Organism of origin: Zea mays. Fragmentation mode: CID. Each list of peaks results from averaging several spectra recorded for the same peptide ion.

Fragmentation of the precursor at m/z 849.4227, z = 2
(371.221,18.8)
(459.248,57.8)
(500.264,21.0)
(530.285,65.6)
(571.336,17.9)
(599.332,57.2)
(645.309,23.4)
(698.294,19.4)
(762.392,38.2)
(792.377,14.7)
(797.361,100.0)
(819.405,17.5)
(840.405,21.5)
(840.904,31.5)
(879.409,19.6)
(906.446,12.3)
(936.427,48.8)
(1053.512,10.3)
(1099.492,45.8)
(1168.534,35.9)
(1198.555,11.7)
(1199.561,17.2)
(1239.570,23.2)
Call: KLEEVYGSFDAPSQK, probability 0.99
Molecular formula: C76H116N18O26
Monoisotopic mass: 1696.8308 Da
Explained intensity: 84%
Bond coverage: 9 of 14
Peak assignments: y4 at 459.248 | y5 at 530.285 | y6 at 645.309 | y7 at 792.377 | y8 at 879.409 | y9 at 936.427 | y10 at 1099.492 | y11 at 1198.555 | b3 at 371.221 | b4 at 500.264 | b5 at 599.332 | b6 at 762.392 | b7 at 819.405 | b8 at 906.446 | b9 at 1053.512 | b10 at 1168.534 | b11 at 1239.570 | a5 at 571.336 | precursor-18^2 at 840.405 | precursor-17^2 at 840.904 | y11 M+1 at 1199.561